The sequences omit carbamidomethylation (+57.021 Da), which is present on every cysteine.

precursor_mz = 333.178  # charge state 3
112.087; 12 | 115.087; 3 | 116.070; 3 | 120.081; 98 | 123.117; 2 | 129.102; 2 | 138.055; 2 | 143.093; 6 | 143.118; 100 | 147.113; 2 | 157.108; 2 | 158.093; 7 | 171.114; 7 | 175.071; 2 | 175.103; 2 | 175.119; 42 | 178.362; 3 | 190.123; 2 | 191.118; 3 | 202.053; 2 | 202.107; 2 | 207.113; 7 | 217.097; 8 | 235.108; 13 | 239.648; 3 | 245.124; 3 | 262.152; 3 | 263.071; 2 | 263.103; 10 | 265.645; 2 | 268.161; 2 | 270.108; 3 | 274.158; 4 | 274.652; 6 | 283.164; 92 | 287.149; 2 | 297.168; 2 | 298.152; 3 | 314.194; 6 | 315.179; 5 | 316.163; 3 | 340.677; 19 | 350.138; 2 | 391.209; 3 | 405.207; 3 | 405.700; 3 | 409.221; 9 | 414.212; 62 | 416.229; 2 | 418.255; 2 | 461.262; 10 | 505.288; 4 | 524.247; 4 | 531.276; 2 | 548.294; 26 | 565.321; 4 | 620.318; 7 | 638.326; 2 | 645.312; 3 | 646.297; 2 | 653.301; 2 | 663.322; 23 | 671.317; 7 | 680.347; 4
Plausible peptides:
1. GLFDSFRR: 99%
Chemical formula: C45H68N14O12 | Calculated monoisotopic mass: 996.5141 Da | Intensity explained: 83% | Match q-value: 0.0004 | Neutral mass: 996.512 Da
Fragment ions: imm. R-17 at 112.087, imm. F at 120.081, a2 at 143.118, y1-18 at 157.108, y1-17 at 158.093, b2 at 171.114, y1 at 175.119, SF-28 internal at 207.113, SF-18 internal at 217.097, SF internal at 235.108, y3^2 at 239.648, FD internal at 263.103, y4-18^2 at 274.158, y4-17^2 at 274.652, y4^2 at 283.164, y2-17 at 314.194, y5^2 at 340.677, SFR internal at 391.209, y6-18^2 at 405.207, y6-17^2 at 405.700, y6^2 at 414.212, y3-17 at 461.262, y4-17 at 548.294, y4 at 565.321, y5-17 at 663.322, y5 at 680.347

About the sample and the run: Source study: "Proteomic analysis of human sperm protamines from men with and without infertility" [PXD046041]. Sampled organism(s): Homo sapiens. Conditions of this sample: material: sperm; extract: acid-extracted protamines, gel bands of protamine 1 and 2. Digestion was done with trypsin. Instrument for these spectra: Orbitrap Fusion Lumos.